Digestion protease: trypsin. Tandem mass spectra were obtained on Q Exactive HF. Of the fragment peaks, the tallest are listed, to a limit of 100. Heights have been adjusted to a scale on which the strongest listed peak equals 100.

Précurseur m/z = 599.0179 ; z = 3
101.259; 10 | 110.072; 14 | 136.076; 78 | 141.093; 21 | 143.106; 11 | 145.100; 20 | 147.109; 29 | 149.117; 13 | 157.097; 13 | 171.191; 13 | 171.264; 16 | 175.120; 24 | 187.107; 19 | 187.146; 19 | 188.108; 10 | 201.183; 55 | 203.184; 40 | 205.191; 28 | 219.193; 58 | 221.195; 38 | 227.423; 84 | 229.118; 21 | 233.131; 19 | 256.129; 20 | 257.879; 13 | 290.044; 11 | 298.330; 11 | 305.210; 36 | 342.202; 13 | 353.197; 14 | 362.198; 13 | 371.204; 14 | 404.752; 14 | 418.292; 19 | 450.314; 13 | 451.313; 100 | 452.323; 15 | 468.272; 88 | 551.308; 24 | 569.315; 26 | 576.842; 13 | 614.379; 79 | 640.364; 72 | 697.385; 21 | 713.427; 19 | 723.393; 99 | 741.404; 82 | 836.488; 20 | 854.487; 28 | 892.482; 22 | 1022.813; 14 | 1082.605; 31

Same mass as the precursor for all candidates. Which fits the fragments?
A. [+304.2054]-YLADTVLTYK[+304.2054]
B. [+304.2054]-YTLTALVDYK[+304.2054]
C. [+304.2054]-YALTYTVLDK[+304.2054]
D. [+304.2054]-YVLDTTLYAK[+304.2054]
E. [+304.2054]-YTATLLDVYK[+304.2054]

E ([+304.2054]-YTATLLDVYK[+304.2054]).

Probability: 99%
What each peak is: immonium Y = 136.08, int. LD = 229.12, whole tag = 305.21, int. LLD = 342.20, y1+ = 451.31, b1+ = 468.27, b2-H2O+ = 551.31, b2+ = 569.32, y2+ = 614.38, b3+ = 640.36, b4-H2O+ = 723.39, b4+ = 741.40, b5-H2O+ = 836.49, b5+ = 854.49, b7+ = 1082.61